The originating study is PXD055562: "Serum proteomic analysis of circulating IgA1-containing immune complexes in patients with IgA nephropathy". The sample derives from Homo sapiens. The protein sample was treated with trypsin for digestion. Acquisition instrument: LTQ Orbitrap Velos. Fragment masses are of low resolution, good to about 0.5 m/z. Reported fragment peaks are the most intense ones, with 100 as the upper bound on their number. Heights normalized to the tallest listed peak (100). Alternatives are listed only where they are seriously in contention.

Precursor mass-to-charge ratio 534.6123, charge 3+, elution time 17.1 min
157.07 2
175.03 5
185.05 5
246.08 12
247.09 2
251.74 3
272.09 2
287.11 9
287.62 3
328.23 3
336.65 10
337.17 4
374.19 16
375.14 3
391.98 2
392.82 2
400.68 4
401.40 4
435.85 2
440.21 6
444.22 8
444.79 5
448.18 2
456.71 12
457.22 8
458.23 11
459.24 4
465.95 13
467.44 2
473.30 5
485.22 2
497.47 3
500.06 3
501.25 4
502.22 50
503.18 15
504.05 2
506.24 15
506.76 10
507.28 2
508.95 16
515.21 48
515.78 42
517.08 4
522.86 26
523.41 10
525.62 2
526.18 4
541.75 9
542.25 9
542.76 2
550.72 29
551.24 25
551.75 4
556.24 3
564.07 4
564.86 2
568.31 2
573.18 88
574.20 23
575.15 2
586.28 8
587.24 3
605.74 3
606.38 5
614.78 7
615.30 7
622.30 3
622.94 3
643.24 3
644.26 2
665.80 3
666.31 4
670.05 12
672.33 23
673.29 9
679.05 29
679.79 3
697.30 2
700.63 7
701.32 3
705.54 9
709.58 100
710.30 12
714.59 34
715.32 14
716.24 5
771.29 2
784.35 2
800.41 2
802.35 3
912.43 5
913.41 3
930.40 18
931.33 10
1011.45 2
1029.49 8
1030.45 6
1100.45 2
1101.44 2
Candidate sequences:
1. ALSSVQESQVAQQAR, probability 99%
Mods: none | Molecular formula: C65H112N22O25 | Share of listed intensity explained: 73% | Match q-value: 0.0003 | From protein: Apolipoprotein C-III (APOC3, P02656) | Peptide ends: one end was not made by the enzyme
Annotation: y1 (175.03), b2 (185.05), y2 (246.08), b3 (272.09), y5²⁺ (287.11), y6²⁺ (336.65), y3 (374.19), y3 13C (375.14), y7²⁺ (400.68), b5-H2O (440.21), y8²⁺ (444.22), b9-H2O²⁺ (456.71), b5 (458.23), b5 13C (459.24), b9²⁺ (465.95), y4 (502.22), y4 13C (503.18), b10-H2O²⁺ (506.24), y9²⁺ (508.95), b10²⁺ (515.21), b11-H2O²⁺ (541.75), b11²⁺ (550.72), y5-NH3 (556.24), y5 (573.18), y5 13C (574.20), b6 (586.28), b6 13C (587.24), b12²⁺ (614.78), y11²⁺ (622.30), y12²⁺ (665.80), b13-H2O²⁺ (670.05), y6 (672.33), y6 13C (673.29), b13²⁺ (679.05), b14-H2O²⁺ (705.54), y13²⁺ (709.58), b14²⁺ (714.59), b7 (715.32), b7 13C (716.24), y7 (800.41), b8 (802.35), b9-H2O (912.43), b9 (930.40), b9 13C (931.33), b10-H2O (1011.45), b10 (1029.49), b10 13C (1030.45)